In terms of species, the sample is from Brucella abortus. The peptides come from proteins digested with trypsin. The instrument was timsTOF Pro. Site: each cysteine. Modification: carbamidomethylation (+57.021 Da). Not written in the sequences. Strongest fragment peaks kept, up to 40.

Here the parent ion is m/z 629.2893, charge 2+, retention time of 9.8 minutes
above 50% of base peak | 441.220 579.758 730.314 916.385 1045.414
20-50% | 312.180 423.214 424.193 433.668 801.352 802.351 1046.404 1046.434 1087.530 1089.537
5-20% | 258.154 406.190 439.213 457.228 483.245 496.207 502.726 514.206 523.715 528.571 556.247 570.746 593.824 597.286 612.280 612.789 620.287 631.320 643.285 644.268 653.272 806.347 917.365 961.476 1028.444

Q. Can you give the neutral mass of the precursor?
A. Neutral mass: 1256.564 Da; formula: (m/z − 1.00728) × 2.

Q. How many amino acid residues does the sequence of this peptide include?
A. Residues: 11.

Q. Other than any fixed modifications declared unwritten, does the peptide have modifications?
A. Yes, this peptide carries deamidation on N8.

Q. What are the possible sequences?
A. VLEDASSN[Deamidated]EHR
Reliability: very high

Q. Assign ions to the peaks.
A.
y2 312.180
y3 441.220
y4 556.247
y5 643.285
y6 730.314
y7 801.352
y8 916.385
y9 1045.414
y10^2 579.758
b4 457.228
y3-H2O 423.214
y3-NH3 424.193
y9-H2O^2 514.206
y10-H2O^2 570.746
b4-H2O 439.213
b6-H2O 597.286
precursor-H2O^2 620.287

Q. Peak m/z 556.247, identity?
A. Identity of m/z 556.247: y4 - the last 4 residues (NEHR), charge 1+.

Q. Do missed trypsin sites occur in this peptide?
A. None.

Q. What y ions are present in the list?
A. y2, y3, y4, y5, y6, y7, y8, y9 and y10.

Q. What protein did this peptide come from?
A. ATP synthase epsilon chain (atpC, Q57B89), residues 105 to 115.